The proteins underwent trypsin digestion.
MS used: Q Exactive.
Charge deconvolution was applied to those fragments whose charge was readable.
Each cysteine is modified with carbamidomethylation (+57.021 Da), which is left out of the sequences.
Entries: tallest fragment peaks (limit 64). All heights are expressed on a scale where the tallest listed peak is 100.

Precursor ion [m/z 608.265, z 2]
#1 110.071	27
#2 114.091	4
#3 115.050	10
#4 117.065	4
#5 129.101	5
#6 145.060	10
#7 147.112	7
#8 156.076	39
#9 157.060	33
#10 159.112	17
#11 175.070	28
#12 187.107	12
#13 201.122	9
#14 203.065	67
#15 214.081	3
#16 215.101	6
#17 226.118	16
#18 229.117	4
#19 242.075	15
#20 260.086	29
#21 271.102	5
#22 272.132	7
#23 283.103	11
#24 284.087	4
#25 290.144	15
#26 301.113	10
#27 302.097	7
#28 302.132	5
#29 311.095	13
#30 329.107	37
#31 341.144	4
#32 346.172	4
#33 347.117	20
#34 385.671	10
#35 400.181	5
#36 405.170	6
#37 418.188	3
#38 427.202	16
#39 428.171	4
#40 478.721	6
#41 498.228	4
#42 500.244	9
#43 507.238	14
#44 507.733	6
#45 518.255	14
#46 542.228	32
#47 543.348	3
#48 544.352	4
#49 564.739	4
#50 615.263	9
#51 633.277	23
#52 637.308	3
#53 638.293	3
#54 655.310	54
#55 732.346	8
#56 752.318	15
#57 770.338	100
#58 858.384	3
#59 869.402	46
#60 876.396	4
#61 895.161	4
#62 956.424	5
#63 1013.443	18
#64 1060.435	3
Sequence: SDGSVDIDRDH
Certainty: 0.99
Other possibilities: none
Chemical formula: C47H74N16O22
Theoretical neutral mass: 1214.5164 Da
Matched intensity: 71%
Cleavage: one end was not made by the enzyme
Peaks accounted for:
#1 110.071	27 (immonium H)
#2 114.091	4 (?)
#3 115.050	10 (?)
#4 117.065	4 (internal GS-CO)
#5 129.101	5 (?)
#6 145.060	10 (internal GS)
#7 147.112	7 (?)
#8 156.076	39 (y1)
#9 157.060	33 (?)
#10 159.112	17 (internal SV-CO)
#11 175.070	28 (a2)
#12 187.107	12 (internal SV)
#13 201.122	9 (internal DI-CO)
#14 203.065	67 (b2)
#15 214.081	3 (?)
#16 215.101	6 (internal VD)
#17 226.118	16 (?)
#18 229.117	4 (internal DI)
#19 242.075	15 (b3-H2O)
#20 260.086	29 (b3)
#21 271.102	5 (y2)
#22 272.132	7 (internal DR)
#23 283.103	11 (?)
#24 284.087	4 (?)
#25 290.144	15 (?)
#26 301.113	10 (?)
#27 302.097	7 (?)
#28 302.132	5 (internal SVD)
#29 311.095	13 (?)
#30 329.107	37 (b4-H2O)
#31 341.144	4 (?)
#32 346.172	4 (?)
#33 347.117	20 (b4)
#34 385.671	10 (y6^2+)
#35 400.181	5 (?)
#36 405.170	6 (?)
#37 418.188	3 (?)
#38 427.202	16 (y3)
#39 428.171	4 (b5-H2O)
#40 478.721	6 (y8^2+)
#41 498.228	4 (y9-H2O^2+)
#42 500.244	9 (internal DIDR)
#43 507.238	14 (y9^2+)
#44 507.733	6 (?)
#45 518.255	14 (?)
#46 542.228	32 (y4)
#47 543.348	3 (?)
#48 544.352	4 (?)
#49 564.739	4 (y10^2+)
#50 615.263	9 (?)
#51 633.277	23 (?)
#52 637.308	3 (?)
#53 638.293	3 (?)
#54 655.310	54 (y5)
#55 732.346	8 (?)
#56 752.318	15 (y6-H2O)
#57 770.338	100 (y6)
#58 858.384	3 (?)
#59 869.402	46 (y7)
#60 876.396	4 (?)
#61 895.161	4 (?)
#62 956.424	5 (?)
#63 1013.443	18 (?)
#64 1060.435	3 (b10)